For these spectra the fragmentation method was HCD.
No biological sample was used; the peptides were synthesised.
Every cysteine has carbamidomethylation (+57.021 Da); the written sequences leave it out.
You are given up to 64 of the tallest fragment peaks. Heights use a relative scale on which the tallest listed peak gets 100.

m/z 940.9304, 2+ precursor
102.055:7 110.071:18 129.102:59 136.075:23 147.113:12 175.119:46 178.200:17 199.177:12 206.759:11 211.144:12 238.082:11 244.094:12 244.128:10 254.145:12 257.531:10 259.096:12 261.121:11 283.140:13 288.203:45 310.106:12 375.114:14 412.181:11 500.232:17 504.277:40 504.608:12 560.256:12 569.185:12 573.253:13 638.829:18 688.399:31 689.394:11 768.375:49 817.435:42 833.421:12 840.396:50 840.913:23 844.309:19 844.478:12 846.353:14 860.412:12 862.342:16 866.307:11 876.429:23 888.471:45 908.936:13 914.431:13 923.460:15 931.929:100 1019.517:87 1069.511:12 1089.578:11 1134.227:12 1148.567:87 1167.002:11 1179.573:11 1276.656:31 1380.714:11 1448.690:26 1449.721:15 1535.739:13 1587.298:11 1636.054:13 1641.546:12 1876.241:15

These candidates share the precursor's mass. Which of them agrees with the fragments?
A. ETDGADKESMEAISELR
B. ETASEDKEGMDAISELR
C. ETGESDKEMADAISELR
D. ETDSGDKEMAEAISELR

D
Matched b and y ions by option: 8 for A, 4 for B, 4 for C and 14 for D.

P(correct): 0.99
Peak annotations: [(102.055, "a1"), (175.119, "y1"), (244.128, "internal DK"), (288.203, "y2"), (375.114, "internal DSGD"), (504.277, "y4"), (638.829, "y11++"), (688.399, "y6"), (768.375, "y14++"), (817.435, "y7"), (862.342, "b8"), (888.471, "y8"), (931.929, "p-H2O++"), (1019.517, "y9"), (1148.567, "y10"), (1276.656, "y11"), (1448.690, "y13"), (1535.739, "y14")]